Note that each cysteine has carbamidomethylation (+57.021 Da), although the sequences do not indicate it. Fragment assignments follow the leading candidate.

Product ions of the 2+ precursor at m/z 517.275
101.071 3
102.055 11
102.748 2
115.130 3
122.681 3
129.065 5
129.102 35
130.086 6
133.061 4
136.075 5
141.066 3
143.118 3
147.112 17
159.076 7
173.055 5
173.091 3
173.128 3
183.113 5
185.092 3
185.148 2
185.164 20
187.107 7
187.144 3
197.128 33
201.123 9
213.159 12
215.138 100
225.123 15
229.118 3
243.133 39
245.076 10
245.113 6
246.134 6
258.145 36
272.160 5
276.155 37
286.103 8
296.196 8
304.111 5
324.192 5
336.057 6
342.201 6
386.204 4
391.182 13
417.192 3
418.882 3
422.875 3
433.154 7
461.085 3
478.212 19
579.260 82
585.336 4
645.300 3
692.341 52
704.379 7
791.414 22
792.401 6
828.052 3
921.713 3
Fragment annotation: 147.11 (y1), 276.16 (y2), 391.18 (y3), 478.21 (y4), 579.26 (y5), 692.34 (y6), 791.41 (y7), 243.13 (b2), 342.20 (b3), 129.10 (y1-H2O), 130.09 (y1-NH3), 258.15 (y2-H2O), 225.12 (b2-H2O), 324.19 (b3-H2O), 102.06 (a1), 215.14 (a2), 185.16 (int. LV-CO), 213.16 (int. LV), 245.08 (int. DE), 286.10 (int. TSD-H2O), 304.11 (int. TSD), 433.15 (int. TSDE)
Rank 1: ELVITSDEK
Confidence: firm, 99%
Calculated mass: 1032.5339 Da; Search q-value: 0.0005; From protein: Isoleucine--tRNA ligase, cytoplasmic (DASC09_033390, A0AAV5QNI8); Order taken from the database: E1-L2

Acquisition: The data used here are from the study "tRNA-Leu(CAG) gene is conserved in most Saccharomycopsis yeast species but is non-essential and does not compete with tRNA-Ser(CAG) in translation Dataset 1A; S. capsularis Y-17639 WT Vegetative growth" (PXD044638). Biological source: Saccharomycopsis capsularis. Sample conditions: strain: NRRL Y-17639; genotype: wild type; material: cells; medium: YPD agar; time: vegetative growth, 3 days. Proteins were proteolysed with trypsin. Acquired on Q Exactive. Fragments with a clear isotope pattern were recalculated as singly charged ions.